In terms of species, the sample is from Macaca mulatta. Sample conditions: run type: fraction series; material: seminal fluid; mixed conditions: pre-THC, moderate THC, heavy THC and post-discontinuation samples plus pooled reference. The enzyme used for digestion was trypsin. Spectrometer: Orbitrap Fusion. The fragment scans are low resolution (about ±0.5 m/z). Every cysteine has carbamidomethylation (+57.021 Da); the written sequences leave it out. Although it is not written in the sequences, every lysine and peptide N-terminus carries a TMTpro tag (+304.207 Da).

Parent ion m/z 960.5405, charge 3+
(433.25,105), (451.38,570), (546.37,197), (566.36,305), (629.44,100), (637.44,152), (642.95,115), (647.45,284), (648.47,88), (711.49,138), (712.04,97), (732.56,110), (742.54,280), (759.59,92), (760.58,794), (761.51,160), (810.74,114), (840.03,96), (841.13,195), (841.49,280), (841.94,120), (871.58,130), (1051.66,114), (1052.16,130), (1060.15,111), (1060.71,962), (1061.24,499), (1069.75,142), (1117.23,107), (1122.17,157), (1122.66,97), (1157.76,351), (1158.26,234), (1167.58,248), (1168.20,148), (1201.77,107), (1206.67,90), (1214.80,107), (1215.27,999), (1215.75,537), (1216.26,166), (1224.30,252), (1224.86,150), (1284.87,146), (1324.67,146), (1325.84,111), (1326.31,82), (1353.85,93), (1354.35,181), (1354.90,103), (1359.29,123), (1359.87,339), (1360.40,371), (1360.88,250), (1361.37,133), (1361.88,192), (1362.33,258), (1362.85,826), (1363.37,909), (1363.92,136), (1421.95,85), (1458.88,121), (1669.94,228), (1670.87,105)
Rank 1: QITIPSQEQEHSQKAN[+0.9840]K (confidence 99%)
Modified residues: deamidation on N16; Calculated mass: 2878.5970 Da; Mass error: +0.9 ppm; Matched intensity: 48%; Neutral mass: 2878.600 Da
Ion assignments:
433.25	b_1 or y_1-H2O
451.38	y_1
546.37	b_2
566.36	y_2
629.44	b_3-H2O
637.44	y_3
642.95	y_6 2+
647.45	b_3
648.47	b_3 M+1
711.49	y_7 2+
732.56	a_4
742.54	b_4-H2O
760.58	b_4
761.51	b_4 M+1
840.03	y_9 2+
1051.66	y_13-H2O 2+ or y_4-H2O
1060.71	y_13 2+
1069.75	y_4
1117.23	y_14 2+
1122.17	b_14 2+
1157.76	b_15 2+
1167.58	y_15 2+
1201.77	b_8
1215.27	b_16 2+
1224.30	y_16 2+
1284.87	y_6
1421.95	y_7
1458.88	b_10